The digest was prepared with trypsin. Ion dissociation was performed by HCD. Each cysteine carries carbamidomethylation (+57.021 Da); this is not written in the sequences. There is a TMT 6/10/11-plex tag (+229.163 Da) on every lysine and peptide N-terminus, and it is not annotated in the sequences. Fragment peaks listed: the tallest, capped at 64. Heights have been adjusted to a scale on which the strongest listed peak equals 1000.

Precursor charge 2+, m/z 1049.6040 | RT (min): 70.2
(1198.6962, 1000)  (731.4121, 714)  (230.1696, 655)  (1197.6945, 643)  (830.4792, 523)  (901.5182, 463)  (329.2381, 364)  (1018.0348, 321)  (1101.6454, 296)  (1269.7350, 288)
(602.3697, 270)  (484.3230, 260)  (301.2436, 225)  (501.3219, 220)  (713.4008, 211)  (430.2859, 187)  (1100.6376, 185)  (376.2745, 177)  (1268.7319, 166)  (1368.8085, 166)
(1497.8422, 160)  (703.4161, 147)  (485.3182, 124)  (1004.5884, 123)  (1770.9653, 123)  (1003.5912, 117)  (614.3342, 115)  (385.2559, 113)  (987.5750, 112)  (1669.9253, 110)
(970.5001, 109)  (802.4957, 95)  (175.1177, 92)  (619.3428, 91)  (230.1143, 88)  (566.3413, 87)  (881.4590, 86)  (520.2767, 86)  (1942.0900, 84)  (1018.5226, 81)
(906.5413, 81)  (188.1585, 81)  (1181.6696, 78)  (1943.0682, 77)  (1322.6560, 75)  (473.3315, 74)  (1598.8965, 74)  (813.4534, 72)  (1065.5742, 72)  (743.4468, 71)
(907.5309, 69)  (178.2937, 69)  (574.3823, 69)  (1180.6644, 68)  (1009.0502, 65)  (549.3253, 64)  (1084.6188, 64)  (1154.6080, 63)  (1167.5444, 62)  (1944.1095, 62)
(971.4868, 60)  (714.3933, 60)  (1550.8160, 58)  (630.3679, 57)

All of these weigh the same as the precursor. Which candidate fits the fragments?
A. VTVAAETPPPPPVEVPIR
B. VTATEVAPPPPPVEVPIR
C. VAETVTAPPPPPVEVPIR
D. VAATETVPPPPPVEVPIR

Answer: B
b and y ions matched: 11 for A, 15 for B, 12 for C and 9 for D.

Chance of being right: 0.99
Marked peaks: 175.12 -> y1 | 385.26 -> y3 | 484.32 -> y4 | 906.54 -> y8 | 1003.59 -> y9 | 1100.64 -> y10 | 1197.69 -> y11 | 1268.73 -> y12 | 329.24 -> b1 | 430.29 -> b2 | 501.32 -> b3 | 602.37 -> b4 | 731.41 -> b5 | 830.48 -> b6 | 901.52 -> b7 | 1180.66 -> y11-NH3 | 713.40 -> b5-H2O | 301.24 -> a1 | 473.33 -> a3 | 703.42 -> a5 | 520.28 -> int(PPPVE) | 619.34 -> int(PPPVEV) | 230.17 -> cleaved tag | 1004.59 -> y9 isotope | 1181.67 -> y11-NH3 isotope